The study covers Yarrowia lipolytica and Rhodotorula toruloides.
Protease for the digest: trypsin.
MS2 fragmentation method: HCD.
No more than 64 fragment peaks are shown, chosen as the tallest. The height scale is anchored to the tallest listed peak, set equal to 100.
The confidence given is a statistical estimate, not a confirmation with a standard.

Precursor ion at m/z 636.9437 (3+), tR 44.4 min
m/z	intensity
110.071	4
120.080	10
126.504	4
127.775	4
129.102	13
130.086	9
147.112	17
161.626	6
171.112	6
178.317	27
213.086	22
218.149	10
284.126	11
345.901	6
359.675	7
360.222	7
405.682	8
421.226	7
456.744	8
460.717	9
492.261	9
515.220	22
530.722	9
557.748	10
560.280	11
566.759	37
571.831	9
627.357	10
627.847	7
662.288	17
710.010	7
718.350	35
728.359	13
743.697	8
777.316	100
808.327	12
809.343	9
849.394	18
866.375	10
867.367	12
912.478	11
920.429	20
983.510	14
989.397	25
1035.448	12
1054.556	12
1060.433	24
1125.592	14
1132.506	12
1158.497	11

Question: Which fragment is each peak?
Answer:
* 147.112 = y1
* 560.280 = y4
* 718.350 = y6
* 359.675 = y6++
* 849.394 = y7
* 920.429 = y8
* 460.717 = y8++
* 1035.448 = y9
* 1132.506 = y10
* 566.759 = y10++
* 515.220 = b4
* 662.288 = b5
* 777.316 = b6
* 989.397 = b8
* 1060.433 = b9
* 530.722 = b9++
* 808.327 = b14++
* 129.102 = y1-H2O
* 130.086 = y1-NH3
* 557.748 = y10-H2O++
* 213.086 = internal-DP
* 284.126 = internal-PDA
* 110.071 = imm H
* 120.080 = imm F

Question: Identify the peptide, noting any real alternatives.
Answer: RQDDFDPDAMSAHEFK, high
Another precursor seems to contribute: ERLEAELAAAAK [z=2] - y2 218.149, y4 360.222, b6 728.359, b8 912.478, b9 983.510, b10 1054.556, b11 1125.592